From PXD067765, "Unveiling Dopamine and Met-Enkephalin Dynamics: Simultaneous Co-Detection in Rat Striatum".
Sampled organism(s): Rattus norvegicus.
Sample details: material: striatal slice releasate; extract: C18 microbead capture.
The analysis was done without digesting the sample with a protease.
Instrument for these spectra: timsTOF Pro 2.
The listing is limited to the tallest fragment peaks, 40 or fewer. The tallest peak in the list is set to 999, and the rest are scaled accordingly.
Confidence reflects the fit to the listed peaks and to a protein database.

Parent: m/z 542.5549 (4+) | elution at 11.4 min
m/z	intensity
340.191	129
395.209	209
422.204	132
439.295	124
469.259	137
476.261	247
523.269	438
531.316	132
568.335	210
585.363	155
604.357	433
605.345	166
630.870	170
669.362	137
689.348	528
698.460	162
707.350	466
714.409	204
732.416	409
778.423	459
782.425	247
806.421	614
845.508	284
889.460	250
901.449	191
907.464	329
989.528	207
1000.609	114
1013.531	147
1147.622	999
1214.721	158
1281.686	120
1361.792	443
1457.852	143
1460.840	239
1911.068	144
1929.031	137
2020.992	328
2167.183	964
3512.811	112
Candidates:
  THRQPSVTISSKIQKTKVE, 99%
PTMs: none | Precursor error: -9.9 ppm | Intensity explained: 63% | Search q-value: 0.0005 | Protein match: Neurofilament medium polypeptide (Nefm, P12839) | Position in protein: 424-442 | Protein's organism: Rattus norvegicus
Ion assignments: {"b3": 395.209, "y4": 476.261, "b4": 523.269, "y5": 604.357, "y11++": 630.870, "b6-H2O": 689.348, "b6": 707.350, "y6-H2O": 714.409, "y6": 732.416, "a7": 778.423, "b14++": 782.425, "b7": 806.421, "y7": 845.508, "b8-H2O": 889.460, "b8": 907.464, "y12": 1361.792, "y13": 1460.840, "y17-H2O": 1911.068, "precursor": 2167.183}